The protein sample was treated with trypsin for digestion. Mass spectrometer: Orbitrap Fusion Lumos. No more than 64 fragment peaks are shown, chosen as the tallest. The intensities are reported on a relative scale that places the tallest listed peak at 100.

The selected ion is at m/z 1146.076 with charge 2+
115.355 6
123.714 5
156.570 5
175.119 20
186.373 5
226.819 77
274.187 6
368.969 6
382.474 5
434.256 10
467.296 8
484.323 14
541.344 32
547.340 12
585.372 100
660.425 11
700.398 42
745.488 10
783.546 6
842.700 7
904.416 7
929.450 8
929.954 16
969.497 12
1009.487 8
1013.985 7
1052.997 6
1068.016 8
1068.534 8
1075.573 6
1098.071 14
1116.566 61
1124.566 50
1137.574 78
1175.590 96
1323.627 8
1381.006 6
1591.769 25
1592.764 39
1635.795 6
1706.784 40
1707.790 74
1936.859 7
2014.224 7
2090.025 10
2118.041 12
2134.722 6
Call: [TMTpro]-ELLSQYDFPGDDTPIVR with a sodium ion in place of a proton (+21.982 Da) (unlocalised)
P(correct): 90%
Observed mass: 2290.137 Da
Ions assigned: {"y1": 175.12, "y2": 274.19, "y4": 484.32, "y5": 585.37, "y6": 700.40, "y9": 969.50, "y10": 1116.57, "y16 2+": 929.45, "b1": 434.26, "b2": 547.34, "b3": 660.43, "b7": 1175.59, "b11": 1591.77, "b12": 1706.78, "y4-NH3": 467.30, "precursor-NH3 2+": 1137.57, "y16 2+ M+1": 929.95, "b11 M+1": 1592.76, "b12 M+1": 1707.79}